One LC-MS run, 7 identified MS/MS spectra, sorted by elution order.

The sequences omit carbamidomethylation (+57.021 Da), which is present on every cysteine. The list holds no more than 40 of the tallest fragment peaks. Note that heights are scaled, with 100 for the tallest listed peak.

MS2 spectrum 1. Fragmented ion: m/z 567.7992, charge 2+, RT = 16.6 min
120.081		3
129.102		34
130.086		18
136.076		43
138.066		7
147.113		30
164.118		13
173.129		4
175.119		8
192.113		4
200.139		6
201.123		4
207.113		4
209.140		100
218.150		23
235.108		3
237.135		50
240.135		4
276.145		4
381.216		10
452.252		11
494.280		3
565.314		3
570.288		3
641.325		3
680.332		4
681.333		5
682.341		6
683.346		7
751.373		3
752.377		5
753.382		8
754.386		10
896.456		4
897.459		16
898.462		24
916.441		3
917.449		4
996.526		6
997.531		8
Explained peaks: y1-H2O 129.10 | y1-NH3 130.09 | imm(Y) 136.08 | y1 147.11 | y2-H2O 200.14 | y2-NH3 201.12 | int. AY-CO 207.11 | a2 209.14 | y2 218.15 | int. AY 235.11 | b2 237.14 | b3-H2O 276.15 | y3 381.22 | y4 452.25 | b5 494.28 | b6 565.31 | b7 680.33 | b7 M+1 681.33 | b7 M+2 682.34 | b7 M+3 683.35 | b8 751.37 | b8 M+1 752.38 | b8 M+2 753.38 | b8 M+3 754.39
Peptide matches:
* HVGSIADAYAK selected as M+3 [99%]

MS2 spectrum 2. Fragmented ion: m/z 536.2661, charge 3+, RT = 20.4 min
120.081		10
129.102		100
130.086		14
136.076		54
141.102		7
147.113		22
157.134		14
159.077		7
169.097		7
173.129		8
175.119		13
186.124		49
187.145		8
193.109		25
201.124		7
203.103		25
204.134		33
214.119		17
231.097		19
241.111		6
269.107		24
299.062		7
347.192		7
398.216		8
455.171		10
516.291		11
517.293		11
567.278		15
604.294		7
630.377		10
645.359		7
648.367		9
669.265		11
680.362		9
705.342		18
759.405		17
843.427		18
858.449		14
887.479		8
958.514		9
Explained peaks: y1-H2O 129.10 | y1-NH3 130.09 | imm(Y) 136.08 | y1 147.11 | y2-H2O 186.12 | y2 204.13 | a2 241.11 | b2 269.11 | b4 455.17 | y6 645.36 | b6 669.27
Peptide matches:
* HMGEVDYKVNIDGK selected as M+2 [90%]

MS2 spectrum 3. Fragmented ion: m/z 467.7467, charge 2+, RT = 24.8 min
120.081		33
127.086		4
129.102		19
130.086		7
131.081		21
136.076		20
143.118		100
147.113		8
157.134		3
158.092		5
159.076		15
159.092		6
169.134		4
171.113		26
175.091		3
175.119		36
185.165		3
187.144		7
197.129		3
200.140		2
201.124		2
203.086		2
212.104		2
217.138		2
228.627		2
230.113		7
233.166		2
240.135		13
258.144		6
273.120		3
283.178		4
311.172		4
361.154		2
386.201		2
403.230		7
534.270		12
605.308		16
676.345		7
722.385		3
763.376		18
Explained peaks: int. SA-CO 131.08 | a2 143.12 | y1-NH3 158.09 | int. SA 159.08 | b2 171.11 | int. AM-CO 175.09 | y1 175.12 | int. LS 201.12 | int. AM 203.09 | int. SAA-H2O 212.10 | int. SAA 230.11 | b3-H2O 240.14 | b3 258.14 | y2-NH3 273.12 | b4-H2O 311.17 | int. SAAM 361.15 | y3-NH3 386.20 | y3 403.23 | y4 534.27 | y5 605.31 | y6 676.35 | y7 763.38
Peptide matches:
* GLSAAMLDR selected as M+1 [99%]

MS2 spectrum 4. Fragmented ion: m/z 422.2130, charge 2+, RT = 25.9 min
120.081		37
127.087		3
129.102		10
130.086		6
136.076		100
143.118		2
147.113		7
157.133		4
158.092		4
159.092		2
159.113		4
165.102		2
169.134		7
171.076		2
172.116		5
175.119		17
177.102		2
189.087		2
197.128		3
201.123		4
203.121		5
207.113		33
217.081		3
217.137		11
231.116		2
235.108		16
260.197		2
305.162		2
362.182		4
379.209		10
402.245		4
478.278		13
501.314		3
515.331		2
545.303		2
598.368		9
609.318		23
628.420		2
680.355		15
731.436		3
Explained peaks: imm(F) 120.08 | imm(Y) 136.08 | y1-NH3 158.09 | y1 175.12 | int. MV-CO 203.12 | a2 207.11 | int. MV 231.12 | b2 235.11 | y5^2 305.16 | y3-NH3 362.18 | y3 379.21 | y4 478.28 | y5 609.32 | y6 680.36
Peptide matches:
* YAMVGFR [99%]

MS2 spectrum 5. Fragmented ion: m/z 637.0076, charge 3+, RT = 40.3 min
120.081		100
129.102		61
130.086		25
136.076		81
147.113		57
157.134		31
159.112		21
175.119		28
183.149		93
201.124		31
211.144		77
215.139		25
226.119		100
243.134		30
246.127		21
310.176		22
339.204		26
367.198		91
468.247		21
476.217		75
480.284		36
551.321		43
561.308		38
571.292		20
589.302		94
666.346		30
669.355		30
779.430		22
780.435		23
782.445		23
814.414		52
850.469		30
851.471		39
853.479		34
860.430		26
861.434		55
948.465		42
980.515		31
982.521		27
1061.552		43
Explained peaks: y1-H2O 129.10 | y1-NH3 130.09 | imm(Y) 136.08 | y1 147.11 | int. LP-CO 183.15 | b2 201.12 | int. LP 211.14 | int. LE-CO 215.14 | int. PQ 226.12 | int. LE 243.13 | y2 310.18 | int. LPQ 339.20 | y3 367.20 | int. PQLE 468.25 | b4 476.22 | y4 480.28 | y5 551.32 | a5 561.31 | b5-H2O 571.29 | b5 589.30 | y6 666.35 | y7 779.43 | y7 M+1 780.44 | b7 814.41 | y8 850.47 | y8 M+1 851.47
Peptide matches:
* LSQM[+15.9949]LPQLEALDAIGYK selected as M+3 [99%]

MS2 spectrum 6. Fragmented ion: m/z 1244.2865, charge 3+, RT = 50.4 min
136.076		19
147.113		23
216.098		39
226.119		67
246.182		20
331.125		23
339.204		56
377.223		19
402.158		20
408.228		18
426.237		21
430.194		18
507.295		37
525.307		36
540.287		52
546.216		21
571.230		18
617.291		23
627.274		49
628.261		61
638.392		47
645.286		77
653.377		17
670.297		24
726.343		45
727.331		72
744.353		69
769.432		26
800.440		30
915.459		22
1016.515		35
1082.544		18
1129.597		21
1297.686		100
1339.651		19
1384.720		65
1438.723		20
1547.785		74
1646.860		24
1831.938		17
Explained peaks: imm(Y) 136.08 | y1 147.11 | b2 216.10 | int. PQ 226.12 | y2 246.18 | b3 331.13 | int. PQI 339.20 | y3 377.22 | b4 402.16 | int. PQIS 426.24 | int. PQISV 525.31 | y4 540.29 | b6 546.22 | a7 617.29 | b7-H2O 627.27 | b7-NH3 628.26 | int. PQISVI 638.39 | b7 645.29 | b8-H2O 726.34 | b8-NH3 727.33 | b8 744.35 | y6 800.44 | y7 915.46 | y8 1016.52 | b11 1082.54 | y9 1129.60 | y11 1297.69 | y12 1384.72 | y13 1547.79 | y14 1646.86 | y17 1831.94
Peptide matches:
* NTDASGVVPQISVIMGPCAGGAVYSPALTDFIYMVK selected as M+2 [99%]

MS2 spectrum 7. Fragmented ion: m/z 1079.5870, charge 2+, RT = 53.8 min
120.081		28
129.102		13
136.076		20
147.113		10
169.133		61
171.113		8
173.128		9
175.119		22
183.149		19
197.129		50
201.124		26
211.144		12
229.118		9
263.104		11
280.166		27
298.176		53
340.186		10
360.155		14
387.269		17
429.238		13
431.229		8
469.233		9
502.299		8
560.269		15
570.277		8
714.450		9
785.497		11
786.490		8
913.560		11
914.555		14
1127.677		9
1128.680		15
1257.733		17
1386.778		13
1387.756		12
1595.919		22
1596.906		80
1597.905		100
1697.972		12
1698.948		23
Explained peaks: imm(F) 120.08 | y1 175.12 | b2 263.10 | int. PVT-H2O 280.17 | int. PVT 298.18 | int. PLE 340.19 | b3 360.16 | y3 387.27 | int. PLEE 469.23 | y4 502.30 | b5 560.27 | int. PLEET 570.28 | y6 714.45 | y7 785.50 | y8 913.56 | y8 M+1 914.56 | y10 1127.68 | y10 M+1 1128.68 | y14 1595.92
Peptide matches:
* FDPVTPLEETLQALVDIVR selected as M+3 [98%]

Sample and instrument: Proteolysis: trypsin. Instrument = Q Exactive HF; fragmentation = HCD.